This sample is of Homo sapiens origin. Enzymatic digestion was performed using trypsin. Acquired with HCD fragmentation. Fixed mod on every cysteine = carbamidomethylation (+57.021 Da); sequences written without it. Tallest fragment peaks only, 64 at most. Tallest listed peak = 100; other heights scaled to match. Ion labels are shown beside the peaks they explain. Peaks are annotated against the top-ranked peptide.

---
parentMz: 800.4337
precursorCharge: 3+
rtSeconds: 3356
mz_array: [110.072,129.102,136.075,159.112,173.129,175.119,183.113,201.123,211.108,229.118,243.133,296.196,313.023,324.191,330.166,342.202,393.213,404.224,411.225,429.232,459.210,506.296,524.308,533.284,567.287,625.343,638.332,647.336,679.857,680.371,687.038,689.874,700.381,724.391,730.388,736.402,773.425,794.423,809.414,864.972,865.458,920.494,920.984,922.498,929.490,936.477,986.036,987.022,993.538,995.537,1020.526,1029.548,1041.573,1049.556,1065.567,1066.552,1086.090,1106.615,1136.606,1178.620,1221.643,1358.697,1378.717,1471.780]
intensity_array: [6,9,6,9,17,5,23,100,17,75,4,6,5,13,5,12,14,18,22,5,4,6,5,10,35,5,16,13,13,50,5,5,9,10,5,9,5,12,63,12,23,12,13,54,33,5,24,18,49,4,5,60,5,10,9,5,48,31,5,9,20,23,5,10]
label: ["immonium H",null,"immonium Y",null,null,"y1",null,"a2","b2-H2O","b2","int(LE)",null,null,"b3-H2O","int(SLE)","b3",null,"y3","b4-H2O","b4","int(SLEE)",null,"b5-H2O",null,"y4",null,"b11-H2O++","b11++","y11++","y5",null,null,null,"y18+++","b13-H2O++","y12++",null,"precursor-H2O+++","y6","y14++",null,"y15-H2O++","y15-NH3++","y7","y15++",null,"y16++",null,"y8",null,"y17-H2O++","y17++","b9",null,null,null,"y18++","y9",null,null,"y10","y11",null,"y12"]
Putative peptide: EVLSLEEKIHDLALELYTQR
P(correct): 99%
Other contenders: n/a
PTMs: none
Molecular formula: C107H175N27O35
Calculated mass: 2398.2744 Da
Share of listed intensity explained: 81%
Backbone bonds with an ion: 16 of 19
From protein: Glutamine--fructose-6-phosphate aminotransferase [isomerizing] 2 (GFPT2, O94808)
Residues: 520-539
Observed mass: 2398.279 Da
Residues whose order the peaks leave open: E1-V2, E7-K8, T18-Q19